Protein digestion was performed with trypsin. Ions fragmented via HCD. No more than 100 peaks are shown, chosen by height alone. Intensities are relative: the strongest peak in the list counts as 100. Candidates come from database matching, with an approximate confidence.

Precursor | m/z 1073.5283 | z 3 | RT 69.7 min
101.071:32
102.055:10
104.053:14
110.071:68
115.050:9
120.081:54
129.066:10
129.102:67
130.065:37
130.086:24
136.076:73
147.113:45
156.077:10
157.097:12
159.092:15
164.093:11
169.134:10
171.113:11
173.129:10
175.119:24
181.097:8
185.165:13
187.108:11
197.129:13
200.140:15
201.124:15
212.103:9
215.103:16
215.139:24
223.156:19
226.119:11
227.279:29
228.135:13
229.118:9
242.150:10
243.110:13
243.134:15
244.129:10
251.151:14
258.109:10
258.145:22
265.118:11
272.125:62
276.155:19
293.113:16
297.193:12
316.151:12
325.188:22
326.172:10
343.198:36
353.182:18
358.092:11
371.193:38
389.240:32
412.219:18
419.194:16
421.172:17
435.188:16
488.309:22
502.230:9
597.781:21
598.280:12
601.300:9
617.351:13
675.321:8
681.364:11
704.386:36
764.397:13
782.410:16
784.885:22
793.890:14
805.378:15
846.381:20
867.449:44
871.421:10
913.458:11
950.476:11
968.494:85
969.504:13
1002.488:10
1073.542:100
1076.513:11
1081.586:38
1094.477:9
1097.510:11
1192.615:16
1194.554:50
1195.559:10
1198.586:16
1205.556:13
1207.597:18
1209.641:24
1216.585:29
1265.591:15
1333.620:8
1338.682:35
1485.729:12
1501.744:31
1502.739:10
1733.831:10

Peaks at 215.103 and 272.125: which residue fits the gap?
The match is glycine (G): gap 57.022, residue mass 57.021.

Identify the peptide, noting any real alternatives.
VDGVFTADPAKDPTATMYEQLTYSEVLEK - 90%

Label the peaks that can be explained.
[(147.113, "y1"), (276.155, "y2"), (389.240, "y3"), (488.309, "y4"), (617.351, "y5"), (704.386, "y6"), (867.449, "y7"), (968.494, "y8"), (1081.586, "y9"), (1209.641, "y10"), (1338.682, "y11"), (1501.744, "y12"), (1733.831, "y14"), (1207.597, "y21^2"), (215.103, "b2"), (272.125, "b3"), (371.193, "b4"), (805.378, "b8"), (1216.585, "b12"), (1485.729, "b15"), (793.890, "b16^2"), (129.102, "y1-18"), (130.086, "y1-17"), (258.145, "y2-18"), (950.476, "y8-18"), (1192.615, "y10-17"), (353.182, "b4-18"), (601.300, "b6-18"), (1198.586, "b12-18"), (784.885, "b16-18^2"), (187.108, "a2"), (244.129, "a3"), (343.198, "a4"), (157.097, "internal GV"), (197.129, "internal LT-18"), (200.140, "internal AK"), (201.124, "internal EV-28"), (215.139, "internal LT"), (229.118, "internal EV"), (242.150, "internal QL"), (243.134, "internal LE"), (258.109, "internal EQ"), (265.118, "internal TY"), (293.113, "internal YE"), (297.193, "internal PAK"), (316.151, "internal SEV"), (412.219, "internal DPAK"), (419.194, "internal DGVF"), (421.172, "internal YEQ"), (435.188, "internal FTAD"), (502.230, "internal PTATM"), (101.071, "imm(Q)"), (102.055, "imm(E)"), (104.053, "imm(M)"), (120.081, "imm(F)"), (136.076, "imm(Y)"), (969.504, "y8 iso1"), (1502.739, "y12 iso1")]

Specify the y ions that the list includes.
y1, y2, y3, y4, y5, y6, y7, y8, y9, y10, y11, y12, y14 and y21.

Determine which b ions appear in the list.
b2, b3, b4, b8, b12, b15 and b16.

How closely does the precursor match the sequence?
That is an error of +7.9 ppm, since the calculated m/z is 1073.5198.

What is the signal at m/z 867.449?
The peak at m/z 867.449 comes from y7, that is, the last 7 residues (YSEVLEK), charge 1+.